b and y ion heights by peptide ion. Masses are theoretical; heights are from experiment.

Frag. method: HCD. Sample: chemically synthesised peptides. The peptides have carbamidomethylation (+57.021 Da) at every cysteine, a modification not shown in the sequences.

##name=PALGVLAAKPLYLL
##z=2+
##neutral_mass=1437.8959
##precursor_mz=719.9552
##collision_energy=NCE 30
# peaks
[132.102,3] = y1
[169.097,100] = b2
[245.186,23] = y2
[282.181,50] = b3
[339.203,63] = b4
[408.249,6] = y3
[438.271,75] = b5
[551.355,38] = b6
[597.866,8] = b12^2
[618.386,49] = y5
[622.392,23] = b7
[654.408,10] = b13^2
[693.429,23] = b8
[746.481,21] = y6
[817.518,29] = y7
[821.524,9] = b9
[888.555,43] = y8
[1001.639,60] = y9
[1031.661,7] = b11
[1100.708,8] = y10
[1157.729,26] = y11
[1194.724,19] = b12
[1270.813,16] = y12
$$$$

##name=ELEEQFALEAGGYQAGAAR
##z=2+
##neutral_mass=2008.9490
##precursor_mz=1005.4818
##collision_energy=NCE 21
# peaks
[175.119,9] = y1
[243.134,2] = b2
[246.156,16] = y2
[317.193,5] = y3
[372.177,7] = b3
[374.215,23] = y4
[445.252,21] = y5
[501.219,9] = b4
[573.310,23] = y6
[629.278,16] = b5
[736.374,14] = y7
[755.376,7] = y15^2
[776.346,23] = b6
[793.395,30] = y8
[819.897,9] = y16^2
[847.383,40] = b7
[850.417,100] = y9
[884.418,7] = y17^2
[921.454,86] = y10
[960.467,37] = b8
[1050.496,84] = y11
[1089.510,35] = b9
[1160.547,28] = b10
[1163.580,47] = y12
[1217.568,9] = b11
[1234.617,44] = y13
[1274.590,5] = b12
[1381.686,23] = y14
[1437.653,5] = b13
[1509.745,7] = y15
[1565.712,5] = b14
[1636.749,5] = b15
[1638.787,2] = y16
[1764.807,2] = b17
$$$$

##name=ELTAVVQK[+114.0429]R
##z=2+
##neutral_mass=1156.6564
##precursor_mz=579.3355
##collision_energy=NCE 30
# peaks
[175.119,7] = y1
[243.134,17] = b2
[322.696,1] = y4^2
[344.182,7] = b3
[372.230,8] = y5^2
[407.748,3] = y6^2
[415.219,7] = b4
[417.257,11] = y2
[458.272,8] = y7^2
[514.287,6] = b5
[545.315,41] = y3
[644.384,100] = y4
[743.452,56] = y5
[814.489,36] = y6
[915.537,47] = y7
$$$$

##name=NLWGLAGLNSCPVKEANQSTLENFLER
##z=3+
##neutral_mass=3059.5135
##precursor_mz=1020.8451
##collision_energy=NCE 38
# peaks
[175.119,100] = y1
[228.134,63] = b2
[304.162,13] = y2
[414.214,30] = b3
[417.246,13] = y3
[471.235,39] = b4
[564.314,19] = y4
[584.319,10] = b5
[678.357,42] = y5
[807.400,26] = y6
[920.484,22] = y7
[1021.531,84] = y8
[1108.563,41] = y9
[1236.622,12] = y10
[1350.665,13] = y11
[1421.702,29] = y12
[1550.745,23] = y13
[1678.839,8] = y14
[1874.961,11] = y16
$$$$

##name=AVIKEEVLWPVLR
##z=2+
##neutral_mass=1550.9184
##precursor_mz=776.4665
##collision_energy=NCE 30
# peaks
[171.113,26] = b2
[175.119,13] = y1
[284.197,13] = b3
[288.203,4] = y2
[387.271,1] = y3
[412.292,5] = b4
[484.324,57] = y4
[541.334,19] = b5
[634.872,57] = y10^2
[670.404,68] = y5
[691.414,30] = y11^2
[740.948,3] = y12^2
[769.445,14] = b7
[783.488,53] = y6
[882.556,47] = y7
[1011.599,57] = y8
[1068.609,10] = b9
[1140.641,100] = y9
[1264.730,2] = b11
[1268.736,37] = y10
[1377.814,1] = b12
[1381.820,8] = y11
$$$$

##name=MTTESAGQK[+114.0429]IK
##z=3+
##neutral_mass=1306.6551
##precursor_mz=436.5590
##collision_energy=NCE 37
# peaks
[147.113,100] = y1
[233.095,22] = b2
[260.197,32] = y2
[463.186,4] = b4
[502.335,58] = y3
[550.218,5] = b5
[630.393,25] = y4
[687.415,45] = y5
[758.452,18] = y6
[845.484,39] = y7
[974.527,8] = y8
$$$$

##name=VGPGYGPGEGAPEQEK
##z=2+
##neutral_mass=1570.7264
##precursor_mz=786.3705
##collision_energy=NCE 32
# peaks
[147.113,9] = y1
[157.097,2] = b2
[254.150,2] = b3
[276.155,9] = y2
[311.171,11] = b4
[404.214,12] = y3
[474.235,16] = b5
[521.246,15] = y10^2
[531.256,9] = b6
[533.257,4] = y4
[549.757,9] = y11^2
[630.309,100] = y5
[685.330,1] = b8
[701.346,10] = y6
[708.326,100] = y14^2
[736.836,31] = y15^2
[758.368,40] = y7
[814.373,1] = b9
[887.411,9] = y8
[942.432,7] = b11
[944.432,13] = y9
[1041.485,71] = y10
[1098.506,90] = y11
[1168.527,1] = b13
[1261.570,12] = y12
[1318.591,13] = y13
[1415.644,2] = y14
[1472.665,1] = y15
$$$$

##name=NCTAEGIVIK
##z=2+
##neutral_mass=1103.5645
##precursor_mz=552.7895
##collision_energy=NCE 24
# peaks
[147.113,12] = y1
[260.197,10] = y2
[275.081,69] = b2
[359.265,16] = y3
[365.229,2] = y7^2
[376.129,7] = b3
[447.166,3] = b4
[472.349,2] = y4
[495.768,23] = y9^2
[529.371,18] = y5
[576.208,3] = b5
[658.413,22] = y6
[729.451,50] = y7
[746.314,3] = b7
[830.498,100] = y8
[845.382,3] = b8
[958.466,2] = b9
[990.529,1] = y9
$$$$

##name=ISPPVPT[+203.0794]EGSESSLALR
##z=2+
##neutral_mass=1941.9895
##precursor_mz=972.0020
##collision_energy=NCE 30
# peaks
[175.119,2] = y1
[201.123,1] = b2
[395.229,3] = b4
[494.297,7] = b5
[646.388,2] = y6
[871.944,100] = y15^2
[919.484,5] = y9
[1048.527,1] = y10
[1449.707,16] = y12
[1645.828,2] = y14
$$$$

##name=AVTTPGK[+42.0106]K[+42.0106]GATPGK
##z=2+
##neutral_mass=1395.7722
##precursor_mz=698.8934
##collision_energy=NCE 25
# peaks
[147.113,2] = y1
[171.113,12] = b2
[204.134,1] = y2
[272.160,10] = b3
[301.187,44] = y3
[373.208,9] = b4
[402.235,9] = y4
[473.272,1] = y5
[512.793,98] = y10^2
[530.293,9] = y6
[563.317,37] = y11^2
[613.841,26] = y12^2
[663.375,2] = y13^2
[697.388,3] = b7
[700.399,8] = y7
[867.493,4] = b8
[870.504,2] = y8
[927.526,8] = y9
[995.552,5] = b10
[1024.579,100] = y10
[1096.600,17] = b11
[1125.626,13] = y11
[1226.674,12] = y12
$$$$